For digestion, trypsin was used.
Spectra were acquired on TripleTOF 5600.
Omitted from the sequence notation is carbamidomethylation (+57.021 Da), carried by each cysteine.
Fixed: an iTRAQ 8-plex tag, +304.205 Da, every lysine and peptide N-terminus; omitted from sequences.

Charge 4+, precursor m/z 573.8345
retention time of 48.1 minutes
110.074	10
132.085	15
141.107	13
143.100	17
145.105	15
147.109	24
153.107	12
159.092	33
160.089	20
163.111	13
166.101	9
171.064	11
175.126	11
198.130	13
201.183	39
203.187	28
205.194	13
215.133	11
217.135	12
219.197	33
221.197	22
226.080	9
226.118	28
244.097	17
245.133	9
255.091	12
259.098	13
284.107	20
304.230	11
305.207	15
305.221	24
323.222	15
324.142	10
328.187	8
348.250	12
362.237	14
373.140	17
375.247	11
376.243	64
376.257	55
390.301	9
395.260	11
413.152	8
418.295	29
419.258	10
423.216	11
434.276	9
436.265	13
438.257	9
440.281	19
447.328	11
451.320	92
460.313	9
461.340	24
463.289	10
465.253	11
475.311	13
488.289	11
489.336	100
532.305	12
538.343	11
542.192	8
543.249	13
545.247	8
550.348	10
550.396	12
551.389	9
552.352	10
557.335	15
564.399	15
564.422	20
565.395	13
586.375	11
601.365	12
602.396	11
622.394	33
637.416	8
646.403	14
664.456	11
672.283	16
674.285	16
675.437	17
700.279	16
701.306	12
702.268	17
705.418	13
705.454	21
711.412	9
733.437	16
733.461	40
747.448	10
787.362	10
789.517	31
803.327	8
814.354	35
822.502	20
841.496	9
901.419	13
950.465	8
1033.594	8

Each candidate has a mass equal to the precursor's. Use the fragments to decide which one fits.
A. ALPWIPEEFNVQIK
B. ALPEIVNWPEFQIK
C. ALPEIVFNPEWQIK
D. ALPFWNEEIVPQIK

Candidate D. Tally of matched b and y ions: 4 for A, 4 for B, 4 for C and 8 for D.

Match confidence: high, 99%
Matched peaks: 451.320 is y1+ | 564.399 is y2+ | 789.517 is y4+ | 395.260 is y4++ | 376.257 is b1+ | 489.336 is b2+ | 733.461 is b4+ | 1033.594 is b6+ | 675.437 is y3-NH3+ | 557.335 is y7-NH3++ | 348.250 is a1+ | 461.340 is a2+ | 373.140 is int NEE | 159.092 is imm(W)